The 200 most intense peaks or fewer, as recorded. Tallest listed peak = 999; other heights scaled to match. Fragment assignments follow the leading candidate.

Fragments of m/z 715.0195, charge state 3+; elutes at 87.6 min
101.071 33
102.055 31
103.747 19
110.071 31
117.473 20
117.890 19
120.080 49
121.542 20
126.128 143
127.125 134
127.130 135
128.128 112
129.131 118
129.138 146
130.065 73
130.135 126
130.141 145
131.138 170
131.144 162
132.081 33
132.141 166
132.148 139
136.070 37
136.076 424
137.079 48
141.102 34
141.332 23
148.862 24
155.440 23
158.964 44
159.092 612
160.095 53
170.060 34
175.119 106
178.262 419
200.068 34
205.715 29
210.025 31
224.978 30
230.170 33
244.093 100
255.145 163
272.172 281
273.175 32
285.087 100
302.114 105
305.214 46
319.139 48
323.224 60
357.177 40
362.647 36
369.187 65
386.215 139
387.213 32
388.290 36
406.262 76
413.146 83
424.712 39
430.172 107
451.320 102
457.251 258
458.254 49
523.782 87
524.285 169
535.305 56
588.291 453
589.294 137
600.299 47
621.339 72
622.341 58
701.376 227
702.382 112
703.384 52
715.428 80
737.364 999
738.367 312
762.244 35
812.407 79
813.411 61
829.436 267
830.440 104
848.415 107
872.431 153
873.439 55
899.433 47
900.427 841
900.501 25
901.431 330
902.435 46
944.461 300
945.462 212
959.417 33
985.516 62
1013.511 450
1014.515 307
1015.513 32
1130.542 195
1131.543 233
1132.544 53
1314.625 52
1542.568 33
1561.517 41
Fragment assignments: y(1) 175.12, y(2) 272.17, y(3) 386.22, y(4) 457.25, y(5) 588.29, y(6) 701.38, y(7) 829.44, y(8) 944.46, y(9) 1130.54, b(1) 406.26, b(2) 535.31, b(4) 737.36, b(5) 900.43, b(6) 1013.51, b(8) 1314.63, y(2)-NH3 255.15, y(3)-NH3 369.19, y(7)-NH3 812.41, a(5) 872.43, a(6) 985.52, int DQ 244.09, int WD 302.11, int DQL 357.18, int WDQ 430.17, imm(Q) 101.07, imm(E) 102.06, imm(Y) 136.08, imm(W) 159.09, intact tag 305.21, tag reporter 126.13, tag reporter 127.13, tag reporter 127.13, tag reporter 128.13, tag reporter 129.13, tag reporter 129.14, tag reporter 130.14, tag reporter 130.14, tag reporter 131.14, tag reporter 131.14, tag reporter 132.14, tag reporter 132.15, imm(Y)+i 137.08, imm(W)+i 160.10, y(2)+i 273.18, y(4)+i 458.25, y(5)+i 589.29, y(6)+i 702.38, y(6)+2i 703.38, b(4)+i 738.37, y(7)-NH3+i 813.41, y(7)+i 830.44, a(5)+i 873.44, b(5)+i 901.43, b(5)+2i 902.44, y(8)+i 945.46, b(6)+i 1014.52, b(6)+2i 1015.51, y(9)+i 1131.54, y(9)+2i 1132.54
Plausible peptides:
1) [TMTpro]-TESDYIWDQLMANPR [high, 99%]
PTMs: a TMTpro tag on the N-terminus; Chemical formula: C88[13C]7H144N22[15N]2O30S; Monoisotopic mass: 2142.0376 Da; Bonds covered: 13 of 14; Protein match: FH1/FH2 domain-containing protein 3 (Fhod3, Q76LL6); Location: 940-954; Measured neutral mass: 2142.037 Da; Residues the ladder does not order: S3-D4

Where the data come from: Source organism: Mus musculus. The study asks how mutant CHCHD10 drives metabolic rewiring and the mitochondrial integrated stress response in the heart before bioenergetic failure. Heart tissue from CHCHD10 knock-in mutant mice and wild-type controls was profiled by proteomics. The sample: material: heart. Proteolytic enzyme: trypsin. Spectra from Orbitrap Fusion Lumos, fragmentation method HCD.